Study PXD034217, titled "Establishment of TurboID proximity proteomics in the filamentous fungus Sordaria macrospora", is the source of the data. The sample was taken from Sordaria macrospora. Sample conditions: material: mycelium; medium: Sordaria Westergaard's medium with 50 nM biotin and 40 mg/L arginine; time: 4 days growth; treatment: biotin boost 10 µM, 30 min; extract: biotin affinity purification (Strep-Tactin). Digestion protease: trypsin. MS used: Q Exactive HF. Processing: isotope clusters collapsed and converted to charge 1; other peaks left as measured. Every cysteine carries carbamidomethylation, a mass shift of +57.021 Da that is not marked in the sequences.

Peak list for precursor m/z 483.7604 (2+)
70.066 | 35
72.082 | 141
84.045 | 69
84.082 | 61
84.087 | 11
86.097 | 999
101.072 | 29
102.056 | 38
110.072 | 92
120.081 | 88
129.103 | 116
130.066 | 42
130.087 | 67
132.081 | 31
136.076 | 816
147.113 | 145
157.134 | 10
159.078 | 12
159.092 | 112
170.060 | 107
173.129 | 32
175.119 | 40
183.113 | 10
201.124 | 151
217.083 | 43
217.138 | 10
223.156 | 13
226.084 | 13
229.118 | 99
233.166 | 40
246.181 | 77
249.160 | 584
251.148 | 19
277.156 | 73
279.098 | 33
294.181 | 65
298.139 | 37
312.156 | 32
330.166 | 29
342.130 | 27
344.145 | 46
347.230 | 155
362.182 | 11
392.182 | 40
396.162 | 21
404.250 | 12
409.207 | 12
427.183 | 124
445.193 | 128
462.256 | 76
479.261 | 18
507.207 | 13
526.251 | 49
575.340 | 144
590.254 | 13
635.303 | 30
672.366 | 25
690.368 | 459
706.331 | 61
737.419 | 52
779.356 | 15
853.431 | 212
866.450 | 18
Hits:
1. LYDIDTVK, 0.99
Modifications: none
Theoretical neutral mass: 965.5070 Da
Precursor error: -0.7 ppm
Share of listed intensity explained: 77%
Bonds covered: 7 of 7
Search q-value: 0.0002
Protein's organism: Sordaria macrospora
Observed mass: 965.506 Da
Order not fixed by the main ion series: none
Peak identities:
147.11	y1+ +K
246.18	y2+ +V
347.23	y3+ +T
462.26	y4+ +D
575.34	y5+ +I
690.37	y6+ +D
853.43	y7+ +Y
277.16	b2+ +LY
392.18	b3+ +D
129.10	y1-H2O+
130.09	y1-NH3+
249.16	a2+
173.13	internal TV-CO
183.11	internal TV-H2O
201.12	internal TV
217.08	internal DT
229.12	internal DI
279.10	internal YD
312.16	internal IDT-H2O
330.17	internal IDT
344.15	internal DID
445.19	internal DIDT
507.21	internal YDID
72.08	imm. V
84.08	imm. K-NH3
86.10	imm. L/I
136.08	imm. Y